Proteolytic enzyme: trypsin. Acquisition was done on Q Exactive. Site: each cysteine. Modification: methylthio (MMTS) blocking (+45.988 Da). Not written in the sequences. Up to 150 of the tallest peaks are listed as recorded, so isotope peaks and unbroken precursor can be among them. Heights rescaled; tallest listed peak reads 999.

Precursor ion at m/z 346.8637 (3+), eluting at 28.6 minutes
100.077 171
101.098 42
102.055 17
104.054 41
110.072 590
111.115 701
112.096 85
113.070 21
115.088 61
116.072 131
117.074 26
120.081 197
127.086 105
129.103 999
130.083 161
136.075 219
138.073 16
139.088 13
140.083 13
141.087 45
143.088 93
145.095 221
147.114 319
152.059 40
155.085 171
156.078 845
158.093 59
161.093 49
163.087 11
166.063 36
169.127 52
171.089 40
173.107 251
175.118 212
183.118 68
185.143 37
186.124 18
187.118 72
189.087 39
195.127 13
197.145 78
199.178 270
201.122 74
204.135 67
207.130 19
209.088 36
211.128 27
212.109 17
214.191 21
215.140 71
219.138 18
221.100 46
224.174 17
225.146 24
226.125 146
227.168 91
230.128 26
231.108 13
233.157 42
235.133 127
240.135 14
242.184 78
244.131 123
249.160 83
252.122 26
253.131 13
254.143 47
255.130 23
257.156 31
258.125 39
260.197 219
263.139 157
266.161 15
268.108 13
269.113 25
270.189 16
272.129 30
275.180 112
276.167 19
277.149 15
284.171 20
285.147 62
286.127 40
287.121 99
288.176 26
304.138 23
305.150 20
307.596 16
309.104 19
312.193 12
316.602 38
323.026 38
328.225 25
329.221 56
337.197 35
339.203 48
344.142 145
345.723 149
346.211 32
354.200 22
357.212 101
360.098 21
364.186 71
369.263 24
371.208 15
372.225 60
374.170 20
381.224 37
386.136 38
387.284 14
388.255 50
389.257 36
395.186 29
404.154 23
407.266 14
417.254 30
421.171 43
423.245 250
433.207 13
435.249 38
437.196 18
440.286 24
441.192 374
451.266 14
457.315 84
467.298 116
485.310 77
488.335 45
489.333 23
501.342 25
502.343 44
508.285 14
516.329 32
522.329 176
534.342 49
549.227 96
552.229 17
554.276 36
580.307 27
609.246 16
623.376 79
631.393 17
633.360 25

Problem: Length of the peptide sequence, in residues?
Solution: 9 residues long.

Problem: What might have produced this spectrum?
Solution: {"IKDKIPGMH": "99%"}

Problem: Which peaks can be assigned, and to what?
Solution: 104.054 -> immonium M, 110.072 -> immonium H, 156.078 -> y1, 214.191 -> a2, 221.100 -> y4^2, 224.174 -> b2-H2O, 242.184 -> b2, 287.121 -> y2, 329.221 -> a3, 339.203 -> b3-H2O, 344.142 -> y3, 357.212 -> b3, 372.225 -> internal KDK, 441.192 -> y4, 457.315 -> a4, 467.298 -> b4-H2O, 485.310 -> b4, 554.276 -> y5

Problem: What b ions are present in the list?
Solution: b2, b3 and b4.

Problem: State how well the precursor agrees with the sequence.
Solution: m/z (calc) = 346.8637; error = +0.1 ppm.

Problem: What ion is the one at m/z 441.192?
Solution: The peak at m/z 441.192 is y4: the last 4 residues (PGMH), charge 1+.